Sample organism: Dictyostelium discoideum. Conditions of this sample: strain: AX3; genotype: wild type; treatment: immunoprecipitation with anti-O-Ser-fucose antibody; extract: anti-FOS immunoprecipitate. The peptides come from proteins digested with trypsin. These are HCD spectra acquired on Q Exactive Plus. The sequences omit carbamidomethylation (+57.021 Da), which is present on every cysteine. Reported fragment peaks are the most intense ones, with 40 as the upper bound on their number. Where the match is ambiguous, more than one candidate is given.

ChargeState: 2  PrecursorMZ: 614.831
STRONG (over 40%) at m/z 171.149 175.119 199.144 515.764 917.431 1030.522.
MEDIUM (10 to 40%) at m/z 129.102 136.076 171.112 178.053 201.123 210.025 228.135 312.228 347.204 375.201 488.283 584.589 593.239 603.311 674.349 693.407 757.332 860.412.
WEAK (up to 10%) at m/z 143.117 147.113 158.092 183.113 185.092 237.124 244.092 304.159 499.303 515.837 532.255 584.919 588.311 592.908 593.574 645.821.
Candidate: VVIGGEADIAER [confident]
PTMs: none
Chemical formula: C52H89N15O19
Calculated mass: 1227.6459 Da
Intensity explained: 69%
Cleavages seen: 9 of 11
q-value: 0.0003
Species: Dictyostelium discoideum
Residues the ladder does not order: G5-E6
Assigned peaks:
  175.119 y1
  304.159 y2
  375.201 y3
  488.283 y4
  603.311 y5
  674.349 y6
  860.412 y8
  917.431 y9
  1030.522 y10
  515.764 y10 2+
  199.144 b2
  312.228 b3
  158.092 y1-NH3
  171.149 a2
  143.117 IG-CO internal
  171.112 IG internal
  228.135 IGG internal
  244.092 GGE internal